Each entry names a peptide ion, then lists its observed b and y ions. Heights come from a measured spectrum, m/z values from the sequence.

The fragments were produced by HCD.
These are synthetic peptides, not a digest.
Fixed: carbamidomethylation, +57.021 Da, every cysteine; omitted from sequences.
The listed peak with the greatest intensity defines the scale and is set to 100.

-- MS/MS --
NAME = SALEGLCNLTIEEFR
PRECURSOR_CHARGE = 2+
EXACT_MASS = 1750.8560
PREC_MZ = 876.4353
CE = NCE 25
m/e	abundance	Ion
159.08	11	b(2)+
175.12	11	y(1)+
272.16	42	b(3)+
322.19	22	y(2)+
401.20	21	b(4)+
451.23	21	y(3)+
458.22	20	b(5)+
571.31	22	b(6)+
580.27	49	y(4)+
591.28	6	y(9)++
647.83	2	y(10)++
676.34	4	y(11)++
693.36	28	y(5)+
731.34	8	b(7)+
740.86	19	y(12)++
794.40	69	y(6)+
797.40	22	y(13)++
845.38	9	b(8)+
907.49	26	y(7)+
958.47	15	b(9)+
1021.53	39	y(8)+
1059.51	3	b(10)+
1172.60	3	b(11)+
1181.56	100	y(9)+
1294.65	25	y(10)+
1301.64	2	b(12)+
1351.67	83	y(11)+
1430.68	2	b(13)+
1480.71	24	y(12)+
1593.79	2	y(13)+

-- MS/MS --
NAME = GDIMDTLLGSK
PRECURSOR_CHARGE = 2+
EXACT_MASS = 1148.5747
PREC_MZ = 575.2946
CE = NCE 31
m/e	abundance	Ion
147.11	4	y(1)+
173.06	6	b(2)+
234.14	4	y(2)+
286.14	30	b(3)+
291.17	24	y(3)+
404.25	16	y(4)+
417.18	2	b(4)+
432.73	1	y(8)++
489.27	3	y(9)++
517.33	8	y(5)+
618.38	22	y(6)+
633.25	1	b(6)+
733.41	83	y(7)+
746.34	1	b(7)+
864.45	100	y(8)+
977.53	9	y(9)+

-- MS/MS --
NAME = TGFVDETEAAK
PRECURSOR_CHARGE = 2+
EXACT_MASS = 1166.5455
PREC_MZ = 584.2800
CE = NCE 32
m/e	abundance	Ion
147.11	5	y(1)+
159.08	19	b(2)+
218.15	7	y(2)+
260.14	1	y(5)++
289.19	13	y(3)+
306.14	48	b(3)+
405.21	3	b(4)+
418.23	6	y(4)+
431.71	2	y(8)++
505.25	3	y(9)++
519.28	14	y(5)+
648.32	18	y(6)+
763.35	100	y(7)+
862.42	70	y(8)+
950.41	1	b(9)+
1009.48	15	y(9)+
1066.51	10	y(10)+

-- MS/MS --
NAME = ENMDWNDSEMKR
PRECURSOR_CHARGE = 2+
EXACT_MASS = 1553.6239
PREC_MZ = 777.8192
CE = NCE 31
m/e	abundance	Ion
175.12	53	y(1)+
244.09	72	b(2)+
303.21	12	y(2)+
434.25	18	y(3)+
490.16	11	b(4)+
533.24	25	y(8)++
563.30	11	y(4)+
590.76	16	y(9)++
650.33	55	y(5)+
656.28	25	y(10)++
676.24	6	b(5)+
713.30	15	y(11)++
765.36	47	y(6)+
879.40	100	y(7)+
1065.48	81	y(8)+
1180.51	66	y(9)+
1311.55	32	y(10)+